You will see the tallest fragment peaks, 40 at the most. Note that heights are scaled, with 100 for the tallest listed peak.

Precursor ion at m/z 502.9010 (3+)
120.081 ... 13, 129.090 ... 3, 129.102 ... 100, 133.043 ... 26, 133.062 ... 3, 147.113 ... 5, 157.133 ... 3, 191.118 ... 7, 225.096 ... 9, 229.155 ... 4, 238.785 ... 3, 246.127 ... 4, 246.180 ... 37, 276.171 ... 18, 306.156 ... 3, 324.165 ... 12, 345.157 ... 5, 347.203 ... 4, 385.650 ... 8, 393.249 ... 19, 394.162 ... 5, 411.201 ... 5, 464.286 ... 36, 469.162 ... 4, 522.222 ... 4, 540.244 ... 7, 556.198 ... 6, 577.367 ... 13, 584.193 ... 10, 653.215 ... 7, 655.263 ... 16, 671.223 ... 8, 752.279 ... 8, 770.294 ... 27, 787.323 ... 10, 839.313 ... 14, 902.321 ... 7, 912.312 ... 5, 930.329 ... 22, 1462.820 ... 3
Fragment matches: 246.180 = y2+ +KV, 393.249 = y3+ +F, 464.286 = y4+ +A, 577.367 = y5+ +L, 324.165 = b3+ +VSH, 411.201 = b4+ +S, 540.244 = b5+ +E, 655.263 = b6+ +D, 770.294 = b7+ +D, 385.650 = b7++, 930.329 = b8+ +C(+57.02), 229.155 = y2-NH3+, 306.156 = b3-H2O+, 522.222 = b5-H2O+, 752.279 = b7-H2O+, 912.312 = b8-H2O+, 225.096 = internal SH, 276.171 = internal FK, 345.157 = internal C(+57.02)LA, 120.081 = imm. F, 133.043 = imm. C(cam)
Call: VSHSEDDC(+57.02)LAFKV 99%
Calculated monoisotopic mass: 1505.6820 Da; Error: -0.6 ppm; Explained intensity: 59%; Bond coverage: 9 of 12; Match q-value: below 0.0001; Protein match: Complement C3 (C3, P01024); Protein positions: 1451-1463; Measured neutral mass: 1505.681 Da; Termini: one end was not made by the enzyme

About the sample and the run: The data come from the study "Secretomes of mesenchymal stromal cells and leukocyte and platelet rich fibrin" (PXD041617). The sample was taken from Homo sapiens. Recorded for this sample: material: L-PRF conditioned medium; extract: conditioned medium, 3 kDa ultrafiltration. The proteins had been digested by trypsin. Instrument: LTQ Orbitrap Elite (fragmentation by HCD).